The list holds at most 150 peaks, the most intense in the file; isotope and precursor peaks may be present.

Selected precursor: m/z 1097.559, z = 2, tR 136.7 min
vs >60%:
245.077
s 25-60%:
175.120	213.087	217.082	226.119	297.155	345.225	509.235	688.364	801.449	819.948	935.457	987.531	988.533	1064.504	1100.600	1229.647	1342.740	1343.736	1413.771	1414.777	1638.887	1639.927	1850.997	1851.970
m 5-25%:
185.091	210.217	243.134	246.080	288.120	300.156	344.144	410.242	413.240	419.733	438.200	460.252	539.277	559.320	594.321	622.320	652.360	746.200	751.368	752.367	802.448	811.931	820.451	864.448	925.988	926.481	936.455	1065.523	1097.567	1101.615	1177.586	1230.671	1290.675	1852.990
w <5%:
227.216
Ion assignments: 175.120 [y1 +R], 345.225 [y3 +GL], 460.252 [y4 +D], 559.320 [y5 +V], 688.364 [y6 +E], 801.449 [y7 +L], 987.531 [y8 +W], 1100.600 [y9 +L], 1229.647 [y10 +E], 1342.740 [y11 +L], 1413.771 [y12 +A], 1638.887 [y14 +PQ], 819.948 [y14++], 925.988 [y16++ +PD], 245.077 [b2 +DE], 344.144 [b3 +V], 217.082 [a2], 185.091 [internal-PD-CO], 213.087 [internal-PD], 226.119 [internal-PQ], 243.134 [internal-LE], 297.155 [internal-PQA], 410.242 [internal-PQAL], 438.200 [internal-PDPQ], 509.235 [internal-PDPQA], 622.320 [internal-PDPQAL], 246.080 [b2 isotope], 802.448 [y7 isotope], 820.451 [y14++ isotope], 926.481 [y16++ isotope], 988.533 [y8 isotope], 1343.736 [y11 isotope], 1414.777 [y12 isotope]
Putative IDs:
#1 DEVPDPQALELWLEVDGLR, probability 99%
Calculated mass: 2193.0954 Da | Matched intensity: 70% | Protein match: 5-carboxymethyl-2-hydroxymuconate delta-isomerase (Pden_2753, A1B5P3) | Protein positions: 189-207

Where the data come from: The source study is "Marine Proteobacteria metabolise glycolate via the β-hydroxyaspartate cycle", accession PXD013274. Taxon: Paracoccus denitrificans PD1222. Mid-exponential cells in minimal medium with succinate or glycolate; SDS lysis with heat and sonication, TCEP reduction, iodoacetamide alkylation, SP3 cleanup, trypsin digestion, C18 desalting; LC-MS/MS on Q Exactive. Sample details: strain: PD1222; material: cells; time: mid-exponential phase; extract: SDS lysate, tryptic peptides (SP3). Digestion protease: trypsin. Spectrometer: Q Exactive.